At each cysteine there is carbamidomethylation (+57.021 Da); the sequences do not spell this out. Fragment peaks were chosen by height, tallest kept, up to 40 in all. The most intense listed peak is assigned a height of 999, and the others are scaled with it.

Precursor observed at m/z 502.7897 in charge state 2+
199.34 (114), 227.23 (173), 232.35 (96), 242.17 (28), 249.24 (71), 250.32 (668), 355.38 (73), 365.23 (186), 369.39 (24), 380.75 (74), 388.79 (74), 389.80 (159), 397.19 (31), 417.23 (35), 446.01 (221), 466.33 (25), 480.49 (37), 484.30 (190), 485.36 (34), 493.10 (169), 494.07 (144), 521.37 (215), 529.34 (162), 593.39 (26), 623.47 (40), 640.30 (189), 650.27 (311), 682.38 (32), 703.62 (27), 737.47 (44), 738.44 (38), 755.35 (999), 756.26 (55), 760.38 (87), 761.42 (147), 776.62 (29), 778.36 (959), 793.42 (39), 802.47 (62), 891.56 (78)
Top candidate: ILQEGVDPK(+6) (99%)
Molecular formula: C38[13C]6H75N11O15 | Explained intensity: 77% | Backbone bonds with an ion: 6 of 8 | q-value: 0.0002 | Taxon: Mus musculus
Fragment ions: a2 at 199.34 | b2 at 227.23 | y2 at 250.32 | b3 at 355.38 | y3 at 365.23 | y7²⁺ at 389.80 | b4-H2O at 466.33 | b4 at 484.30 | b4 13C at 485.36 | y5 at 521.37 | b6-NH3 at 623.47 | b6 at 640.30 | y6 at 650.27 | b7-H2O at 737.47 | b7 at 755.35 | b7 13C at 756.26 | y7-H2O at 760.38 | y7-NH3 at 761.42 | y7 at 778.36 | y8 at 891.56

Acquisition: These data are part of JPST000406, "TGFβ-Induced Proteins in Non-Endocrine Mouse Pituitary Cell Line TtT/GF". Material from Mus musculus was analysed. Conditions of this sample: strain: TtT/GF; material: cultured cells; silac mix: vehicle (light) and TGFβ (heavy); fraction: fraction 3. Enzymatic digestion was performed using trypsin. The instrument in this experiment was LTQ Orbitrap. Low-resolution MS/MS; allow 0.5 m/z on fragment masses.